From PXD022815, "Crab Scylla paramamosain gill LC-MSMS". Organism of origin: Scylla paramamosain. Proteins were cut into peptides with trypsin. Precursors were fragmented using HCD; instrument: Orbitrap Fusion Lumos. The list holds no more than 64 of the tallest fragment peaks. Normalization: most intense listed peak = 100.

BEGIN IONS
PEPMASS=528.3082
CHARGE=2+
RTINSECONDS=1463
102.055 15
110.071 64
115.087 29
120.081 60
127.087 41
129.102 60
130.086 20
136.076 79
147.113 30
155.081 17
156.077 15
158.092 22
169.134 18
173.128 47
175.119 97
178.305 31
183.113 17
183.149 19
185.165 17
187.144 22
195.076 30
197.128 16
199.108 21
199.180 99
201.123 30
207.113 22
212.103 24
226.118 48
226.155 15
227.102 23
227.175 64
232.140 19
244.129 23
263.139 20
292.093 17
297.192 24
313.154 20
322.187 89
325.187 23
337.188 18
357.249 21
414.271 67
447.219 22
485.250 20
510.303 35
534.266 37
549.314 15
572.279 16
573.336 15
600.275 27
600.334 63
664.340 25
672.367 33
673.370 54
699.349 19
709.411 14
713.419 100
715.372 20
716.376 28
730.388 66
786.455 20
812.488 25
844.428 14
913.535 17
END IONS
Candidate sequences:
1. AATVIADGPLK, 0.99
Molecular formula: C47H82N12O15; Calculated mass: 1054.6023 Da; Precursor error: -0.4 ppm; Share of listed intensity explained: 25%; Bonds covered: 7 of 10; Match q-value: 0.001; Taxon: Scylla paramamosain; Precursor neutral mass: 1054.602 Da; Order taken from the database: A6-D7, P9-L10
Explained peaks: 115.09 [a2], 129.10 [y1-H2O], 130.09 [y1-NH3], 147.11 [y1], 226.12 [b3-H2O], 244.13 [b3], 325.19 [b4-H2O], 357.25 [y3], 414.27 [y4], 600.33 [y6], 713.42 [y7], 812.49 [y8], 913.54 [y9]